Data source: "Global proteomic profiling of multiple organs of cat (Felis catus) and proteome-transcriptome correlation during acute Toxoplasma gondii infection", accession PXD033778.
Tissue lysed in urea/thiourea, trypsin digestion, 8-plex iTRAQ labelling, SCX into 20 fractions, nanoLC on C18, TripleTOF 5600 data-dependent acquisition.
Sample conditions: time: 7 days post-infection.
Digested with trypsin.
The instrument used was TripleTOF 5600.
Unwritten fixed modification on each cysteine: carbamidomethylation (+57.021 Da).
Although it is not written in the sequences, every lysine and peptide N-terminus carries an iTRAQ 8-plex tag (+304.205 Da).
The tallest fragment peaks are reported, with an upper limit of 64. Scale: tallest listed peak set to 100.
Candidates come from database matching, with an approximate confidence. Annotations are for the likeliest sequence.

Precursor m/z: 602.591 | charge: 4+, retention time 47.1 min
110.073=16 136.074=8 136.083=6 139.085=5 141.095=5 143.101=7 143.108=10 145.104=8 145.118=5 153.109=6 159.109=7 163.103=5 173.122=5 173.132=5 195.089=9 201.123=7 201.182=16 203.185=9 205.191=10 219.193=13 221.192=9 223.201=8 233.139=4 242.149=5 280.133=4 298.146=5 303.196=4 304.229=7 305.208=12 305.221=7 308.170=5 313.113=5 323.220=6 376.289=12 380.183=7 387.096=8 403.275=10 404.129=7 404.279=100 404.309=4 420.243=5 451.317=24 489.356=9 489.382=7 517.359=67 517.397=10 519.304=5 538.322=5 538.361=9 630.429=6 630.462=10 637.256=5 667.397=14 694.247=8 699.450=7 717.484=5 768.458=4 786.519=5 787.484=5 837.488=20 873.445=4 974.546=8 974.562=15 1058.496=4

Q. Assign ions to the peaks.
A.
451.32	y1 +K
538.36	y2 +S
667.40	y3 +E
837.49	y5 +GI
974.56	y6 +H
404.28	b1 +V
517.36	b2 +L
717.48	b4 +IS
376.29	a1
195.09	int. HG
201.12	int. IS
242.15	int. LQ
308.17	int. LHG
110.07	immonium H

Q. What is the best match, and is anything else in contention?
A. {"VLISSLQDCLHGIESK": 0.99}